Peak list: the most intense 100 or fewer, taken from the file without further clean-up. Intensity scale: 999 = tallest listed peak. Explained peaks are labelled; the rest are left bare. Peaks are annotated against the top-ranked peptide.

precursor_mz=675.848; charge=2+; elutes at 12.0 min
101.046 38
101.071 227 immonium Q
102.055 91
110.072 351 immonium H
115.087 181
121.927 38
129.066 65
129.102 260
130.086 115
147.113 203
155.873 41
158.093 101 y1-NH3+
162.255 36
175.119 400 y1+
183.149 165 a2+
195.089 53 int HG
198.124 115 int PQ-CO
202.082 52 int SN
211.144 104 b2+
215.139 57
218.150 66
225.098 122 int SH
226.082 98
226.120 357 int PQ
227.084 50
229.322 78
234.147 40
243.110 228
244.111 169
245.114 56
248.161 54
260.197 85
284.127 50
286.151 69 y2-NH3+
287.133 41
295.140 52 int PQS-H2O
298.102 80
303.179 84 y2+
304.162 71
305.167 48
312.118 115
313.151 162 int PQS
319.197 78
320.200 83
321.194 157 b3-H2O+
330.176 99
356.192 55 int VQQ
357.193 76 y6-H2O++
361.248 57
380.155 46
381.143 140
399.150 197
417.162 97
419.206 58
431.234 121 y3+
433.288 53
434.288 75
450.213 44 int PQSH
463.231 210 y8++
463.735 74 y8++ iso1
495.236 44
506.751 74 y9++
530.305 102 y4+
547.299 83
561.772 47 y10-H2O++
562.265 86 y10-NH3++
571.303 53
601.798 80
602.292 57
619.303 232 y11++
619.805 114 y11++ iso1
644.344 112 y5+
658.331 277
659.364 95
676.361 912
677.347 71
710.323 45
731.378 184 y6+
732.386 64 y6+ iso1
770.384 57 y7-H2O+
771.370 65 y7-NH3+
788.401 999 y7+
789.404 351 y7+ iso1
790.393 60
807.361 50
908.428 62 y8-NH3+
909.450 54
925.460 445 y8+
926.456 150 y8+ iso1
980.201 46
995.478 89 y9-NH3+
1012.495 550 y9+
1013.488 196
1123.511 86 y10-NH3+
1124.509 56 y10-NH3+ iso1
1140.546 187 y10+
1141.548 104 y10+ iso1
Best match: LPQSHGSNVQQR - 99%
PTMs: none | Chemical formula: C55H91N21O19 | Cleavages seen: 11 of 11 | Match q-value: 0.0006 | Neutral mass: 1349.681 Da | Order not fixed by the main ion series: none

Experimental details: Species of origin: Drosophila melanogaster. Peptides were generated by digestion with trypsin. Spectra from Q Exactive, fragmentation method HCD.